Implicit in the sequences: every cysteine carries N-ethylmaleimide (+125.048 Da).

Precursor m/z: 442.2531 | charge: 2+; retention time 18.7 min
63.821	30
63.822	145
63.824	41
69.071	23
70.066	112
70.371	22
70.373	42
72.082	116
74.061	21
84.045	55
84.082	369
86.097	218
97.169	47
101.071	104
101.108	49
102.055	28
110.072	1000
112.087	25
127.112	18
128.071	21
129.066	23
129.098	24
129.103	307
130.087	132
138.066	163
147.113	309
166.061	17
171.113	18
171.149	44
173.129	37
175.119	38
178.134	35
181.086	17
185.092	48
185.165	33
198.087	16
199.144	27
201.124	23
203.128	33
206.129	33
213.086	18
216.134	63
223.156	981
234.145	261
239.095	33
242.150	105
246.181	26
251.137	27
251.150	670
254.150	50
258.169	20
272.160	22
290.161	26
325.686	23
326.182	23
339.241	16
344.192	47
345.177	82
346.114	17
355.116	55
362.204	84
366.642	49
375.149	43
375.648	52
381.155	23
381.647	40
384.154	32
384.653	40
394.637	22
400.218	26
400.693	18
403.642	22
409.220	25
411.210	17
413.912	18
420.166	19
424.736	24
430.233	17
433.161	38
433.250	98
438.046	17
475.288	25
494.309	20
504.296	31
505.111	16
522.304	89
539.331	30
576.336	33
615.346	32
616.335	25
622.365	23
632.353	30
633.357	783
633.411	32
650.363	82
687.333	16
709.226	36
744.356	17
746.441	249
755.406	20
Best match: HIGTIQSK (confidence 99%)
Monoisotopic mass: 882.4923 Da
Precursor error: -0.8 ppm
Matched intensity: 75%
Bond coverage: 7 of 7
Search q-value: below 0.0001
Source protein: Transcription-associated protein 1 (Nipped-A, Q8I8U7)
Organism: Drosophila melanogaster
Neutral mass: 882.492 Da
Residues the ladder does not order: none
Peak annotations:
ion	m/z
immonium T	74.061
immonium Q-NH3	84.045
immonium K-NH3	84.082
immonium L/I	86.097
immonium Q	101.071
immonium K	101.108
immonium H	110.072
y1-H2O	129.103
y1-NH3	130.087
y1	147.113
int IG	171.113
y2-H2O	216.134
a2	223.156
y2	234.145
int IQ	242.150
b2	251.150
int IGT-H2O	254.150
int IGT	272.160
b3-H2O	290.161
b6^2	325.686
y3-H2O	344.192
y3-NH3	345.177
y3	362.204
int GTIQ	400.218
b4	409.220
int TIQS	430.233
parent-H2O^2	433.250
y4	475.288
a5	494.309
b5-H2O	504.296
b5	522.304
y5	576.336
y6-H2O	615.346
y6-NH3	616.335
a6	622.365
b6-H2O	632.353
y6	633.357
b6	650.363
y7	746.441

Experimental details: Derived from Drosophila melanogaster. Conditions of this sample: strain: S2R+; material: cells; genotype: control knockdown (lacZ dsRNA). Protein digestion was performed with trypsin. Note that the data were acquired on Q Exactive Plus with HCD fragmentation.